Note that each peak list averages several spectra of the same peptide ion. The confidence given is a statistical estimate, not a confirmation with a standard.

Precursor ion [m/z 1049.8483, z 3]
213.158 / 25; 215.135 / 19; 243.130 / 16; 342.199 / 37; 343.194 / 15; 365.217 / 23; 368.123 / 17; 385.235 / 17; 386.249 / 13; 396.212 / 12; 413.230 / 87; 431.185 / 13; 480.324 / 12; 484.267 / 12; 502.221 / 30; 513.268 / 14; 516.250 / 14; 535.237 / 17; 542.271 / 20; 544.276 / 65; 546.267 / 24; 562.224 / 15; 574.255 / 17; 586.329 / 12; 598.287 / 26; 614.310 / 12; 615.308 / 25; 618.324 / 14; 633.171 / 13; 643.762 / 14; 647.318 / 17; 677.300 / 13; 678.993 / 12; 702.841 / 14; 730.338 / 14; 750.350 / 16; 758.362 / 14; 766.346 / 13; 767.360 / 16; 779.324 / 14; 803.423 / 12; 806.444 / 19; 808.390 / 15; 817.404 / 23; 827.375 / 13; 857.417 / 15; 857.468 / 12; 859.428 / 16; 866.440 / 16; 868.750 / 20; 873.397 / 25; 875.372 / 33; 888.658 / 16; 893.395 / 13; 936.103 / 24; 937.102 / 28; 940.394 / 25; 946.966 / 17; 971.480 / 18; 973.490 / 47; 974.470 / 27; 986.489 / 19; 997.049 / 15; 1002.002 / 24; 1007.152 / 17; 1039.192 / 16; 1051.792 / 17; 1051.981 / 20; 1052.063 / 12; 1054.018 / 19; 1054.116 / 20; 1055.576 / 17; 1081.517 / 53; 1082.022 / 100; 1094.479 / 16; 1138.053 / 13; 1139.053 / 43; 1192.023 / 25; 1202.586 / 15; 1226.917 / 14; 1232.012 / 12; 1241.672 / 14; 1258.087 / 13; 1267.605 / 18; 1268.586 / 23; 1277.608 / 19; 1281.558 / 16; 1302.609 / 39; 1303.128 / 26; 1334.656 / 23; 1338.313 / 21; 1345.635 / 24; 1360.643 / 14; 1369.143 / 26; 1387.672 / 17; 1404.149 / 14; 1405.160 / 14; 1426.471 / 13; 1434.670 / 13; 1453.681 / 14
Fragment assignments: a2 215.135 | b2 243.130 | b3 342.199 | y3 365.217 | a4 385.235 | b4 413.230 | y4-18 484.267 | y5-17 542.271 | b5 544.276 | b6 615.308 | y14^2+ 758.362 | y16^2+ 857.417 | y8 859.428 | b8 873.397 | y26^3+ 936.103 | y18^2+ 971.480 | y9 973.490 | b9 986.489 | y20^2+ 1081.517 | y20^2+ 13C 1082.022 | y21^2+ 1138.053 | y22^2+ 1202.586 | y23-18^2+ 1258.087 | y24^2+ 1302.609 | y24^2+ 13C 1303.128 | b13 1434.670
Possible peptides: {"EIVAMAEEIGYEVVVEEANVNSNVGHFAK": 0.95, "IEVAMAEEIGYEVVVEEANVNSNVGHFAK": 0.05}
These differ by one swap of neighbours.
Modifications: none | Monoisotopic mass: 3146.5230 Da | Matched intensity: 37%

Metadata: Biological source: Zea mays. Acquired with CID fragmentation.